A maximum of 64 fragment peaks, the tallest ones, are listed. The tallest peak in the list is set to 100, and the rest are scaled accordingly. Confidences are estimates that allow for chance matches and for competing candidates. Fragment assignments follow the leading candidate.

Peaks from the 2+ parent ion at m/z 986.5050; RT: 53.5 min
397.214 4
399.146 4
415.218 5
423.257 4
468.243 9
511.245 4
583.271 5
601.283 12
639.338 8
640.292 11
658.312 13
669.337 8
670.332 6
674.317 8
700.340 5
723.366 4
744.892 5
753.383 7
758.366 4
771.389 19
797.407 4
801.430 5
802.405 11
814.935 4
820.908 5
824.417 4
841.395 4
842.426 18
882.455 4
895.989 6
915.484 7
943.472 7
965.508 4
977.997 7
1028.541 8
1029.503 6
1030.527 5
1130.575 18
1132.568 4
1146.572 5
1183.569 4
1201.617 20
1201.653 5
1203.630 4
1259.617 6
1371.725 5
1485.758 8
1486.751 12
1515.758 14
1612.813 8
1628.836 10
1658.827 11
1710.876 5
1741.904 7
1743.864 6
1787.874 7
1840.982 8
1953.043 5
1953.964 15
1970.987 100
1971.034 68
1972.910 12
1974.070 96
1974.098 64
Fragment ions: [(397.214, "b(4)-H2O"), (415.218, "b(4)"), (423.257, "y(3)"), (468.243, "b(5)-H2O"), (583.271, "b(6)-H2O"), (601.283, "b(6)"), (639.338, "y(5)"), (640.292, "b(7)-H2O"), (658.312, "b(7)"), (753.383, "b(8)-H2O"), (771.389, "b(8)"), (802.405, "y(6)"), (820.908, "y(15)-H2O++"), (824.417, "b(9)-H2O"), (842.426, "b(9)"), (915.484, "y(7)"), (943.472, "b(10)"), (977.997, "prec-NH3++"), (1130.575, "y(9)"), (1201.617, "y(10)"), (1371.725, "y(12)"), (1486.751, "y(13)"), (1658.827, "y(15)"), (1787.874, "y(16)")]
Top candidate: ALETADGLATNLYDTYIK
Certainty: very strong
Formula: C88H138N20O31
Theoretical neutral mass: 1970.9837 Da
Mass error: +6.0 ppm
Cleavages seen: 13 of 17
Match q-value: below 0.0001
Precursor neutral mass: 1970.995 Da
Residues whose order the peaks leave open: A1-L2, D14-T15, Y16-K18

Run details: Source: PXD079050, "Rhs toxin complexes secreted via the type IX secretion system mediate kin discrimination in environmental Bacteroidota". Source species: Chryseobacterium nematophagum. The sample: material: culture supernatant (secreted proteins); time: overnight culture; extract: TCA precipitation. Digestion protease: trypsin. MS used: timsTOF HT.